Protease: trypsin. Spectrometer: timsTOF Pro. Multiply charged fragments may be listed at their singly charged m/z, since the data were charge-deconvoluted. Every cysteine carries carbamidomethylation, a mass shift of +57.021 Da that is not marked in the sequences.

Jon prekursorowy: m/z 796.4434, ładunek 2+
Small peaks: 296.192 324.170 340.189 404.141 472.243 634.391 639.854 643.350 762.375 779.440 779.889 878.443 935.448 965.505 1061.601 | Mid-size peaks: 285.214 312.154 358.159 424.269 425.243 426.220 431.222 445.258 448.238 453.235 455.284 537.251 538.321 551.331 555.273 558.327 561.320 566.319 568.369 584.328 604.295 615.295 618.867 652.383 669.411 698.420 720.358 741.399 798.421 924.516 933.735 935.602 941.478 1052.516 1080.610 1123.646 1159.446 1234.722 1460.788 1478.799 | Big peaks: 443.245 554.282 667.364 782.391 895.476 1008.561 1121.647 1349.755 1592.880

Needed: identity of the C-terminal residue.
Arginine, R.

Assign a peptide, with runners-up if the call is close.
LEN(deam)LLLLDLQHNR
Est. probability: 99%

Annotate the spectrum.
b3 at 358.159; y3 at 426.220; y7++ at 448.238; b4-H2O at 453.235; int(N(deam)LLL) at 455.284; y4-NH3 at 537.251; y4 at 554.282; y9++ at 561.320; b5-H2O at 566.319; b5 at 584.328; y5 at 667.364; y6 at 782.391; y7-NH3 at 878.443; y7 at 895.476; y8 at 1008.561; y9 at 1121.647; y10 at 1234.722; y11 at 1349.755; y12-H2O at 1460.788; y12 at 1478.799